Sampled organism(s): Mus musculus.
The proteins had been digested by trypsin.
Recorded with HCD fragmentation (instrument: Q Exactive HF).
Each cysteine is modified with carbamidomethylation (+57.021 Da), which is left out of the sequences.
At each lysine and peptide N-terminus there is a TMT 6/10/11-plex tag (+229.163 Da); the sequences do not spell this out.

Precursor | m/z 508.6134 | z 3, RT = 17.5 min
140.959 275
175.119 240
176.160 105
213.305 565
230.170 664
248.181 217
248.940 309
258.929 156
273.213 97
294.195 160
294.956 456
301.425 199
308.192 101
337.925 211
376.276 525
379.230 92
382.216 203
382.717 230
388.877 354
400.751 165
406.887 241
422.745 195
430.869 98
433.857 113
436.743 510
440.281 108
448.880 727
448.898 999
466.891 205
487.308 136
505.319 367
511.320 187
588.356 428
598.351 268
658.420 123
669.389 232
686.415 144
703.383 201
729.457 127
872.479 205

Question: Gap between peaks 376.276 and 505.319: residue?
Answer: Peak-to-peak difference 129.043; matches glutamate (E), residue mass 129.043.

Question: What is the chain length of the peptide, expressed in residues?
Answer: 10 amino acid residues.

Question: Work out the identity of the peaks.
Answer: y1+ +K (376.276) | y2+ +E (505.319) | b4++ (308.192) | b5+ +A (686.415) | b6++ +A (379.230) | b7+ +D (872.479) | b7++ (436.743) | y2-H2O+ (487.308) | y3-CH4SO+ (588.356) | y4-CH4SO+ (703.383) | b2-NH3+ (440.281) | b3-NH3+ (511.320) | b4-NH3+ (598.351) | b5-NH3+ (669.389) | a5+ (658.420) | intact tag (230.170)

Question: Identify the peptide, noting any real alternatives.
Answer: RAASAADM(+15.99)EK [high]

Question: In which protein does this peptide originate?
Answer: Brain-enriched guanylate kinase-associated (Begain, F8WIG2), residues 13 to 22.

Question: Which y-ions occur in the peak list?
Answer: y1 and y2.

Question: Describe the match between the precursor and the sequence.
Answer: By calculation the m/z is 508.6133, which means an error of +0.3 ppm.